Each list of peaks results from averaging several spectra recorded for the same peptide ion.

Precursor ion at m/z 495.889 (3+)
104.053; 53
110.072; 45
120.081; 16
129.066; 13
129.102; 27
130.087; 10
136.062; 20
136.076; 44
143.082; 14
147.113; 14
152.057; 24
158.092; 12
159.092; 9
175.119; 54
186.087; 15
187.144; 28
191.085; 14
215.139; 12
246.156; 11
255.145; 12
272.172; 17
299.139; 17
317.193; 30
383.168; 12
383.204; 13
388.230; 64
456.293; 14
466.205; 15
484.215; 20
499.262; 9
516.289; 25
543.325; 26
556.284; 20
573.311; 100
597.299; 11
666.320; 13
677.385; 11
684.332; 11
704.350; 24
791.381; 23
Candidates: {"AGGGS(+79.97)ATLSMGQAAAR": "possible, 55%", "AGGGSAT(+79.97)LSMGQAAAR": "possible, 40%"}
These differ only in where the modification sits.
Assignments, assuming the first: 104.05 is imm M; 129.07 is b2; 143.08 is internal AA; 158.09 is a3; 175.12 is y1; 186.09 is b3; 187.14 is internal TL-CO; 215.14 is internal TL; 246.16 is y2; 317.19 is y3; 383.17 is b6-H3PO4; 388.23 is y4; 484.22 is b7-H3PO4; 499.26 is y5-NH3; 516.29 is y5; 556.28 is y6-NH3; 573.31 is y6; 597.30 is b8-H3PO4; 684.33 is b9-H3PO4; 704.35 is y7; 791.38 is y8

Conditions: Organism(s): Escherichia coli. Note that fragmentation was by HCD.